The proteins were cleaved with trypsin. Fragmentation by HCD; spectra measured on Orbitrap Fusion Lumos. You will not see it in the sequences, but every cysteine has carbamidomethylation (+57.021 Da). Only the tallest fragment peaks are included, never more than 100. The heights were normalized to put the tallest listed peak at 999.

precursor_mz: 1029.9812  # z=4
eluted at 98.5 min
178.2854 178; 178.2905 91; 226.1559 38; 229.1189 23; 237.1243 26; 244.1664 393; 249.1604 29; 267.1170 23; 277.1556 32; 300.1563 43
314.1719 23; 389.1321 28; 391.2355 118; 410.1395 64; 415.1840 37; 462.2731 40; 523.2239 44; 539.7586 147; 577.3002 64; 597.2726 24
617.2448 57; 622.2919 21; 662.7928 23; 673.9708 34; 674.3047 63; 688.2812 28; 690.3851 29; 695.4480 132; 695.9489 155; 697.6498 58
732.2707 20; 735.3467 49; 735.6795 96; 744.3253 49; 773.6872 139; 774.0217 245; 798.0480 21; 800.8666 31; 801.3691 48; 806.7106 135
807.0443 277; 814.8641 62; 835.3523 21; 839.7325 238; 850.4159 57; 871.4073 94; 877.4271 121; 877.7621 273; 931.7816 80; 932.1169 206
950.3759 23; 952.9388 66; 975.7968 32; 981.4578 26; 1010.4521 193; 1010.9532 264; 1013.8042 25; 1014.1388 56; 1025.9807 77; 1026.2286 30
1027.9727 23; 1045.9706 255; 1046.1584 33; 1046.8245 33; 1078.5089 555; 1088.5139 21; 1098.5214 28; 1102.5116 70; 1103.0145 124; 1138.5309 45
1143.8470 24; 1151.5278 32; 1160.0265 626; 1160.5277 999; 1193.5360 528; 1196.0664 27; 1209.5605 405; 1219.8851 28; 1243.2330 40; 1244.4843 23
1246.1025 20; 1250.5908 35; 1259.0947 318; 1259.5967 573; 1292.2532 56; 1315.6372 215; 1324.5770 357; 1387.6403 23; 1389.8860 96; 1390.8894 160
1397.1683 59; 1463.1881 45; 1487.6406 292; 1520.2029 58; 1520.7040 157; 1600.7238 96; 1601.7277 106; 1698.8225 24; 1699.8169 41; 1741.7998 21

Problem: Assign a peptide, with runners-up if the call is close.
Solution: TYLNGDHVTHPDFMLYDALDVVLYMDPMCLDAFPK (confident, 99%)

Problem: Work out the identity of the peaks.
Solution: y2-H2O (226.1559), int. LD (229.1189), a2 (237.1243), y2 (244.1664), int. YL-CO (249.1604), int. YL (277.1556), int. DAL (300.1563), int. DVV (314.1719), int. PMC (389.1321), y3 (391.2355), int. YMD (410.1395), int. DALD (415.1840), y4 (462.2731), int. MLYD (523.2239), y9++ (539.7586), y5 (577.3002), y10++ (597.2726), int. PMCLD (617.2448), y11++ (662.7928), b17+++ (673.9708), b17+++ 13C (674.3047), int. PMCLDA (688.2812), y6 (690.3851), b18+++ (697.6498), b19+++ (735.3467), b19+++ 13C (735.6795), y12++ (744.3253), b20+++ (773.6872), b20+++ 13C (774.0217), y13++ (800.8666), y13++ 13C (801.3691), b21+++ (806.7106), b21+++ 13C (807.0443), b14++ (814.8641), b22+++ (839.7325), y7 (850.4159), b15++ (871.4073), b23+++ (877.4271), b23+++ 13C (877.7621), b24+++ (931.7816), b24+++ 13C (932.1169), b16++ (952.9388), y8 (981.4578), b17++ (1010.4521), b17++ 13C (1010.9532), b26+++ (1013.8042), b26+++ 13C (1014.1388), b18++ (1045.9706), b27+++ (1046.1584), y9 (1078.5089), b19++ (1102.5116), b19++ 13C (1103.0145), b10 (1138.5309), b20++ (1160.0265), b20++ 13C (1160.5277), y10 (1193.5360), b21++ (1209.5605), b22-NH3++ (1250.5908), b22++ (1259.0947), b22++ 13C (1259.5967), b23++ (1315.6372), y11 (1324.5770), b24++ (1397.1683), y12 (1487.6406), b26++ (1520.2029), b26++ 13C (1520.7040), y13 (1600.7238), y13 13C (1601.7277), b15 (1741.7998)

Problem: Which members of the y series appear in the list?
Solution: y2, y3, y4, y5, y6, y7, y8, y9, y10, y11, y12 and y13.

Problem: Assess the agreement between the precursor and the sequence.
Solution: theoretical_mz=1029.9777; error=+3.4 ppm.